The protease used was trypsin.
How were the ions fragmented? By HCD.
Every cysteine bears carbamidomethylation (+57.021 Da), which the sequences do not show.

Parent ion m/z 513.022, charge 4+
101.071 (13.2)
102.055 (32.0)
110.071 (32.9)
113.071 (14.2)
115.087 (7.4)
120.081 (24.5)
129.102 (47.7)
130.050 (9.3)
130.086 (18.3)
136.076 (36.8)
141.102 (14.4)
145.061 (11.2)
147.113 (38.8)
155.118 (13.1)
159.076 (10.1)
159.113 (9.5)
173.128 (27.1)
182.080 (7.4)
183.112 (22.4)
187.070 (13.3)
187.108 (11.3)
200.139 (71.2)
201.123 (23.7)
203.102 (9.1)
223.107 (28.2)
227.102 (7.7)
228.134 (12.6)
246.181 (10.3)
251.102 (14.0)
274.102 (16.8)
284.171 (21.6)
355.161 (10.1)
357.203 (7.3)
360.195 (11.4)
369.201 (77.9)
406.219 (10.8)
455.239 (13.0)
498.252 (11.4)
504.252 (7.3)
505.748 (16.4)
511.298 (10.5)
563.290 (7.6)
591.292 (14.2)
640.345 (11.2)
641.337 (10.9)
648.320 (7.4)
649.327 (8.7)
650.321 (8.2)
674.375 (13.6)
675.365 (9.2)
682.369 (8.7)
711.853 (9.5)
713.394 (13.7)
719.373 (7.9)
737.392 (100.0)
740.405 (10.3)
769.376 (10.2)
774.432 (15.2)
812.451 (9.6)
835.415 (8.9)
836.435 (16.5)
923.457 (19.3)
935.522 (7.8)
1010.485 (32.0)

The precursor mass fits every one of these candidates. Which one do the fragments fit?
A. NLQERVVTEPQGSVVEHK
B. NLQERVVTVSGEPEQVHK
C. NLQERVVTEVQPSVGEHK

Option B.

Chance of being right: 0.99
Peaks accounted for: 147.11 y1; 284.17 y2; 511.30 y4; 640.35 y5; 737.39 y6; 369.20 y6²⁺; 923.46 y8; 1010.49 y9; 505.75 y9²⁺; 228.13 b2; 641.34 b5; 740.41 b6; 129.10 y1-H2O; 130.09 y1-NH3; 360.20 y6-H2O²⁺; 200.14 a2; 145.06 SG internal; 159.08 GE-CO internal; 159.11 VS-CO internal; 173.13 VT-CO internal; 183.11 VT-H2O internal; 187.07 GE internal; 187.11 VS internal; 201.12 VT internal; 227.10 EP internal; 274.10 SGE internal; 355.16 PEQ internal; 591.29 PEQVH internal; 101.07 imm(Q); 102.06 imm(E); 110.07 imm(H)